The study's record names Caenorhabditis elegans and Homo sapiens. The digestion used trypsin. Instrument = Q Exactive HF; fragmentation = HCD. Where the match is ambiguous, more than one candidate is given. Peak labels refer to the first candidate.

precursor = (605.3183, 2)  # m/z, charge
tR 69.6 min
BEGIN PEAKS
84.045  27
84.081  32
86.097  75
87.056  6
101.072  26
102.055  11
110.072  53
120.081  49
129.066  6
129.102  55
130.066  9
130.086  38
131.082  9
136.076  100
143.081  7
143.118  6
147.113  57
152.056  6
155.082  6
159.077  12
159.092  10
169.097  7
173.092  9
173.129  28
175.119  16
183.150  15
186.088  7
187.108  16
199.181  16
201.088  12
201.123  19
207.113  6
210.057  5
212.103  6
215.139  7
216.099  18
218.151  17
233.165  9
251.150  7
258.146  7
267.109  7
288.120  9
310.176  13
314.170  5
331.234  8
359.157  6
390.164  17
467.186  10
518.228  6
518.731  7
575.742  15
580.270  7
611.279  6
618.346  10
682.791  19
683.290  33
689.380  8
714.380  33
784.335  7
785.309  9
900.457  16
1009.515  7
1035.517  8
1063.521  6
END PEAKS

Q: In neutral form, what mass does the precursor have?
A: Computed: 1208.622 Da. Method: (m/z − 1.00728) × 2.

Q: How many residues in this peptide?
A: It has 9 residues.

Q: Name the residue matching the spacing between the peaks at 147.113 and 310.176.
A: Peak-to-peak difference 163.063; matches tyrosine (Y), residue mass 163.063.

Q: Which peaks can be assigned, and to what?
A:
| m/z | ion |
|---|---|
| 147.113 | y1 |
| 310.176 | y2 |
| 611.279 | y4 |
| 1009.515 | y7 |
| 201.123 | b2 |
| 714.380 | b6 |
| 900.457 | b7 |
| 1063.521 | b8 |
| 129.102 | y1-H2O |
| 130.086 | y1-NH3 |
| 173.129 | a2 |
| 84.045 | immonium E-H2O |
| 84.081 | immonium K-NH3 |
| 86.097 | immonium L/I |
| 102.055 | immonium E |
| 136.076 | immonium Y |
| 159.092 | immonium W |

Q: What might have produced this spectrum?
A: TVIREDWYK
Estimated confidence: 99%

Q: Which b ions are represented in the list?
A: b2, b6, b7 and b8.

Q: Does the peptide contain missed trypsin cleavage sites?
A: 1 in total, after R4.